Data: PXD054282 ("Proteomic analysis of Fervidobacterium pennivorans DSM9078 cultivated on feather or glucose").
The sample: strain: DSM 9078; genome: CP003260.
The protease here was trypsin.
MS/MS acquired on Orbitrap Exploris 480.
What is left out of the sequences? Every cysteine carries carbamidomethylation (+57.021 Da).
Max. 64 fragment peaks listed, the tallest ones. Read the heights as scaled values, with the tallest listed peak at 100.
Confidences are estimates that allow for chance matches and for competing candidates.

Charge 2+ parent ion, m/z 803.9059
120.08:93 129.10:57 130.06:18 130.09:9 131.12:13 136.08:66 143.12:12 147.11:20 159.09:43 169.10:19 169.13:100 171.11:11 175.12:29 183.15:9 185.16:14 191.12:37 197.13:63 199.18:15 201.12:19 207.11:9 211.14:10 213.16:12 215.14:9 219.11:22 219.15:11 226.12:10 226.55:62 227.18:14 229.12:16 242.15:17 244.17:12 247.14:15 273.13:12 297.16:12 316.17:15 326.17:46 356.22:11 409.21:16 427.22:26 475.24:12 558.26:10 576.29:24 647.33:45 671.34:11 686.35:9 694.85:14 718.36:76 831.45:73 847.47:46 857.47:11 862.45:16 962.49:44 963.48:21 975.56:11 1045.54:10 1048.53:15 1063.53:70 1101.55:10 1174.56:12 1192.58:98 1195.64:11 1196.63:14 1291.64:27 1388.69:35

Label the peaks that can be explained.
[(120.08, "immonium F"), (159.09, "immonium W"), (169.13, "int PV-CO"), (175.12, "y1"), (191.12, "a2"), (197.13, "int PV"), (201.12, "int VE-CO"), (219.11, "b2"), (229.12, "int VE"), (316.17, "b3"), (326.17, "int PVE"), (427.22, "int PVET"), (475.24, "y3"), (558.26, "int PVETM"), (576.29, "y4"), (647.33, "y5"), (671.34, "int PVETML"), (686.35, "y12-NH3++"), (694.85, "y12++"), (718.36, "y6"), (831.45, "y7"), (962.49, "y8"), (1063.53, "y9"), (1174.56, "y10-H2O"), (1192.58, "y10"), (1291.64, "y11"), (1388.69, "y12")]

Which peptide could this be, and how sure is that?
AFPVETMLAATWNR
Confidence: 0.99
Alternative assignments: none close